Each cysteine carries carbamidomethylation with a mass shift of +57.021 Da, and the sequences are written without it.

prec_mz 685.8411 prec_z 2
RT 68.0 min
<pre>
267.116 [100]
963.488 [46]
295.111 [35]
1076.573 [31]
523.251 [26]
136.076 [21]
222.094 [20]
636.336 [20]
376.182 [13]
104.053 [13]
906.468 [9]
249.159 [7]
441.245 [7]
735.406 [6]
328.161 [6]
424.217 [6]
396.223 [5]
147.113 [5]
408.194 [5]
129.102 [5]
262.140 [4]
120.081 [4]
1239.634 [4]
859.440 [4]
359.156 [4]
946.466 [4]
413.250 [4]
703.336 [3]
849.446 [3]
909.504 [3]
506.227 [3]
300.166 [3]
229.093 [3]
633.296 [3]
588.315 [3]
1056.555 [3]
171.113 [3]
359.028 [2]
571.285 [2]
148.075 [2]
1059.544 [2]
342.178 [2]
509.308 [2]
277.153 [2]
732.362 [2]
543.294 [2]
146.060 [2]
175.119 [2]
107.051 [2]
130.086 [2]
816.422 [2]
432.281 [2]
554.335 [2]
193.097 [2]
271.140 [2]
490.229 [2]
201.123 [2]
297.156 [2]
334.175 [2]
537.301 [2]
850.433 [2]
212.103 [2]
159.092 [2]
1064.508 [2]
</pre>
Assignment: MYLGGNVLFNDK
Confidence: very high
Competing matches: none
Formula: C62H95N15O18S
Precursor error: -1.7 ppm
Cleavages seen: 11 of 11
Neutral mass: 1369.668 Da
Stretches of unproven order: none
Peak annotations: 104.05: Imm-M; 120.08: Imm-F; 129.10: y1-H2O; 130.09: y1-NH3; 136.08: Imm-Y; 147.11: y1; 171.11: internal-LG; 229.09: internal-GGN; 249.16: internal-YL-CO; 262.14: y2; 267.12: a2; 271.14: internal-GNV; 277.15: internal-YL; 295.11: b2; 328.16: internal-GGNV; 334.18: internal-YLG; 342.18: internal-LGGN; 359.16: y3-NH3; 376.18: y3; 408.19: b3; 490.23: internal-LFND; 506.23: y4-NH3; 523.25: y4; 636.34: y5; 735.41: y6; 849.45: y7; 906.47: y8; 946.47: y9-NH3; 963.49: y9; 1059.54: y10-NH3; 1076.57: y10; 1239.63: y11

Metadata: The sample was obtained from Segatella baroniae B14. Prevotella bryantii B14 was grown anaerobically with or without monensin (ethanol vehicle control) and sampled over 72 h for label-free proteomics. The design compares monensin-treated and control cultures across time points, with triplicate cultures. Sample conditions: strain: B14; material: cells; medium: M2-B. The peptides come from proteins digested with trypsin. Spectra were acquired by HCD fragmentation; the instrument was Q Exactive HF.